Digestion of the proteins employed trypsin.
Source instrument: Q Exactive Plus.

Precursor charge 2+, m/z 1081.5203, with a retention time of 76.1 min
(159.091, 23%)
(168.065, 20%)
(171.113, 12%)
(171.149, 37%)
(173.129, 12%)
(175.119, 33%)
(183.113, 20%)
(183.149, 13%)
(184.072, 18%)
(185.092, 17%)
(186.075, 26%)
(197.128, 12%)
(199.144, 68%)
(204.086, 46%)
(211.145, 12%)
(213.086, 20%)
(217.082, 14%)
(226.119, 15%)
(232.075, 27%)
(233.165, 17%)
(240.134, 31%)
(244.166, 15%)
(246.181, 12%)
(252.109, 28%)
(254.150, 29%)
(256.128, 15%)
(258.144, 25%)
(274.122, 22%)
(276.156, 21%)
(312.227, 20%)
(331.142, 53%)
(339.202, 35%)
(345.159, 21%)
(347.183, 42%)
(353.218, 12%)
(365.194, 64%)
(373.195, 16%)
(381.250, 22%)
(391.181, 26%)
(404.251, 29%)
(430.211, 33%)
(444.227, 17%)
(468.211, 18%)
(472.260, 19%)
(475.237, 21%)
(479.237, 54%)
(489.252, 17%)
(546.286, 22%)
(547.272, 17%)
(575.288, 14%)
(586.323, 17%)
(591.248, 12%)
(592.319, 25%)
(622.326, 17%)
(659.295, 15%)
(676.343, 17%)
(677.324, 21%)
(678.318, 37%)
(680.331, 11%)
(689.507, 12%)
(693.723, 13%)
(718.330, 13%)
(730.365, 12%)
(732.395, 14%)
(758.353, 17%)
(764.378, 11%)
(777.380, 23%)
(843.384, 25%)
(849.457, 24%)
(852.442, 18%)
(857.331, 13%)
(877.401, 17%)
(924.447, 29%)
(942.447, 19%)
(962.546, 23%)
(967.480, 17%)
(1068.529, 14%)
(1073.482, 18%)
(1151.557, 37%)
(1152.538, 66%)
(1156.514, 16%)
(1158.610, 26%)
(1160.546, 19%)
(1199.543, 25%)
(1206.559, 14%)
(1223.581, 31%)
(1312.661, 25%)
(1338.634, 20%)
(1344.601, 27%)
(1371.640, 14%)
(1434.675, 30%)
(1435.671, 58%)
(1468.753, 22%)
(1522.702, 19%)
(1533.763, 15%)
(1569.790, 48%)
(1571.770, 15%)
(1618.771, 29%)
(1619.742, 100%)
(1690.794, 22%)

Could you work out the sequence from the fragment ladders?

Precursor record: m/z 1081.5203 | charge 2+ | neutral mass 2161.026 Da.

Series: y; read from: C-terminus; start: water plus a proton (19.018):
y2 276.156: +257.138 = a gap, perhaps E + K, or R + T
y3 391.181: +115.025 = a mass that would fit D
y ion 547.272: +156.091 = a gap, perhaps R, or G + V
y ion 678.318: +131.046 = M
y ion 777.380: +99.062 = V
y ion 924.447: +147.067 = F
y ion 1152.538: +228.091 = a gap, perhaps M + P, or N + N
y ion 1223.581: +71.043 = A
y ion 1435.671: +212.090 = a gap, perhaps D + P
y ion 1522.702: +87.031 = S
y ion 1619.742: +97.040 = P
y ion 1690.794: +71.052 = A
Remainder from the last y ion to MH+: 471.24 = residues left unassigned

In the b series, reading runs from the N-terminus and begins at a proton (1.007):
b2 199.144: +198.137 = a mass that would fit V + V
b3 312.227: +113.083 = L/I
b4 472.260: +160.033 = C(+57.02)

Result: [198.137 Da]LC(cam)APS[212.090 Da]A[228.091 Da]FVM[156.091 Da][115.025 Da][257.138 Da], incomplete where a mass is shown. Read L as L or I.

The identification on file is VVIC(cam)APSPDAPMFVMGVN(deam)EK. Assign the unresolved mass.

198.137 = VV (calculated 198.137)
212.090 = PD (calculated 212.080)
228.091 = PM (calculated 228.093)
156.091 = GV (calculated 156.090)
115.025 = N(deam) (calculated 115.027)
257.138 = EK (calculated 257.138)
Whole peptide: calculated 2161.026 Da, measured 2161.026.

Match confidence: near certain, 99%
Labelled peaks: 276.16 y(2); 391.18 y(3); 547.27 y(5); 678.32 y(6); 777.38 y(7); 924.45 y(8); 1152.54 y(10); 1223.58 y(11); 1435.67 y(13); 718.33 y(13)++; 1522.70 y(14); 1619.74 y(15); 1690.79 y(16); 199.14 b(2); 312.23 b(3); 472.26 b(4); 258.14 y(2)-H2O; 1206.56 y(11)-NH3; 622.33 b(6)-H2O; 171.15 a(2); 256.13 int(APS); 345.16 int(IC(cam)A); 444.23 int(VIC(cam)A); 468.21 int(PSPDA); 475.24 int(PMFV)